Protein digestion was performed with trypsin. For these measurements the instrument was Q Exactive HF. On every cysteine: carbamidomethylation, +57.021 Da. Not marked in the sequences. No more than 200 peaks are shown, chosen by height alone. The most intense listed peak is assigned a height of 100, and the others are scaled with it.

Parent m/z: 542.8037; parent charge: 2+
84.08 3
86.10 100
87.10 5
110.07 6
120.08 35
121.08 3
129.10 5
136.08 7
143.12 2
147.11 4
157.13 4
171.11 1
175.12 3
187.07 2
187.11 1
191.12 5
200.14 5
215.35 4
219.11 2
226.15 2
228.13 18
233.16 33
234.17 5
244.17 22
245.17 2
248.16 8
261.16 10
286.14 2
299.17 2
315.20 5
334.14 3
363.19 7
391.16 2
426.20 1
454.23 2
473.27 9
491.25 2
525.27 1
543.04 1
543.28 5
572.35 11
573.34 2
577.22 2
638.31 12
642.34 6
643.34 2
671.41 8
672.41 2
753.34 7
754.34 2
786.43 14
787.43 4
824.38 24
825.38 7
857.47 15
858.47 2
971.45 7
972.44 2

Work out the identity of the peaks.
y1 +K (147.11) | y2 +P (244.17) | y3 +A (315.20) | y5 +SA (473.27) | y6 +V (572.35) | y7 +V (671.41) | y8 +D (786.43) | y9 +A (857.47) | b3 +GGI (228.13) | b4 +A (299.17) | y1-18 (129.10) | y2-18 (226.15) | a3 (200.14) | int. GI-28 (143.12) | int. GI (171.11) | int. AD (187.07) | int. VS (187.11) | int. ADV (286.14) | immonium K-17 (84.08) | immonium L/I (86.10) | immonium L/I+i (87.10) | y2+i (245.17) | y7+i (672.41) | y8+i (787.43) | y9+i (858.47)

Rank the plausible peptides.
GGIADVVSAAPK (prob. 0.99)

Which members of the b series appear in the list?
b3 and b4.

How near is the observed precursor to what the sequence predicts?
Using the theoretical m/z of 542.8035, one obtains an error of +0.4 ppm.